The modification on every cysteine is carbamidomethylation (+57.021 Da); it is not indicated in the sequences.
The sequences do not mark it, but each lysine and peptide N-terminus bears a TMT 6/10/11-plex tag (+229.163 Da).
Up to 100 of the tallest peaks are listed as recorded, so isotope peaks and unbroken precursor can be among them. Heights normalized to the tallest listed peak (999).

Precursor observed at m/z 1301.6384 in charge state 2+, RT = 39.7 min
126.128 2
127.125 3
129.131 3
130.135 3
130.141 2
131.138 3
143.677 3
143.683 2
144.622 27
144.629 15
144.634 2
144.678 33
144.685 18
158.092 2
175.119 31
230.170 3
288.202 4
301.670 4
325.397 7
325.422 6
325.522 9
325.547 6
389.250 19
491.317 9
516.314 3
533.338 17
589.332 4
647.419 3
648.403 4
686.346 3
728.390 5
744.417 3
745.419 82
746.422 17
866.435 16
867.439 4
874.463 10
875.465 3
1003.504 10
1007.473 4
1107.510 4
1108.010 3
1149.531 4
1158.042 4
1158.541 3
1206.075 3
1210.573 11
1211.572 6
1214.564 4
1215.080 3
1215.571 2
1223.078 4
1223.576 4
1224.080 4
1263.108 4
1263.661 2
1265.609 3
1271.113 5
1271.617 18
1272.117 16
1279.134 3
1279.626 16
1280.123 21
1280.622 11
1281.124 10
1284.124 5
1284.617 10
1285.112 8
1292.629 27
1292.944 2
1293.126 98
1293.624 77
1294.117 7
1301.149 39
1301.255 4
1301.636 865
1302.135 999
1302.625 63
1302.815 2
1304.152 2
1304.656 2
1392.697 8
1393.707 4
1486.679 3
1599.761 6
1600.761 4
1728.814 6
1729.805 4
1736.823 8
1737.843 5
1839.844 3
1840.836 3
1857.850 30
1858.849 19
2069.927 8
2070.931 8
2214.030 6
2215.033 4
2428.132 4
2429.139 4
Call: FRPDEEIFETNEYNAETLR
Estimated probability: 99%
Formula: C112[13C]4H173N28[15N]O39
Calculated monoisotopic mass: 2601.2550 Da
Share of listed intensity explained: 86%
Cleavages seen: 12 of 18
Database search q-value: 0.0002
Ion assignments: [(1302.135, "p^2 iso1"), (1301.636, "p^2"), (1293.126, "p-17^2"), (745.419, "b(4)"), (1293.624, "p-17^2 iso1"), (175.119, "y(1)"), (1857.850, "y(15)"), (1292.629, "p-18^2"), (1858.849, "y(15) iso1"), (389.250, "y(3)"), (533.338, "b(2)"), (746.422, "b(4) iso1"), (866.435, "y(7)"), (1210.573, "y(10)"), (874.463, "b(5)"), (1003.504, "b(6)"), (1392.697, "b(9)"), (2069.927, "y(17)"), (1736.823, "b(12)"), (2070.931, "y(17) iso1"), (1294.117, "p-17^2 iso2"), (1728.814, "y(14)"), (2214.030, "b(16)"), (1599.761, "y(13)"), (1211.572, "y(10) iso1"), (728.390, "b(4)-17"), (1393.707, "b(9) iso1"), (1107.510, "b(16)^2"), (2215.033, "b(16) iso1"), (1214.564, "b(18)^2"), (2429.139, "b(18) iso1"), (589.332, "y(5)"), (2428.132, "b(18)"), (288.202, "y(2)"), (1007.473, "b(14)^2"), (1729.805, "y(14) iso1"), (1600.761, "y(13) iso1"), (1149.531, "b(17)-17^2"), (1158.042, "b(17)^2"), (867.439, "y(7) iso1"), (1158.541, "b(17)^2 iso1"), (129.131, "tag reporter"), (230.170, "intact tag"), (131.138, "tag reporter"), (1486.679, "y(12)"), (1206.075, "b(18)-17^2"), (875.465, "b(5) iso1"), (1108.010, "b(16)^2 iso1"), (127.125, "tag reporter"), (130.135, "tag reporter"), (516.314, "b(2)-17"), (1839.844, "y(15)-18"), (1840.836, "y(15)-18 iso1"), (686.346, "y(6)-17"), (126.128, "tag reporter"), (130.141, "tag reporter"), (1263.661, "b(8)"), (158.092, "y(1)-17")]

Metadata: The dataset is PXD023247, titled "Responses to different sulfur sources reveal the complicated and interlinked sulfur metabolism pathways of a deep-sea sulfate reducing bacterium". Origin (species): Oceanidesulfovibrio marinus. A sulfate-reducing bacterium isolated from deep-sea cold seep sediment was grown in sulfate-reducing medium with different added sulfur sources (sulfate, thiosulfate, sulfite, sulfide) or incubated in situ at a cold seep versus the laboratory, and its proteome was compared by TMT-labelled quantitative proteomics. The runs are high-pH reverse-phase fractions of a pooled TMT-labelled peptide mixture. Conditions of this sample: run type: fraction series; strain: CS1; material: cells. Proteins were digested with trypsin. Data were collected with HCD fragmentation on Q Exactive Plus.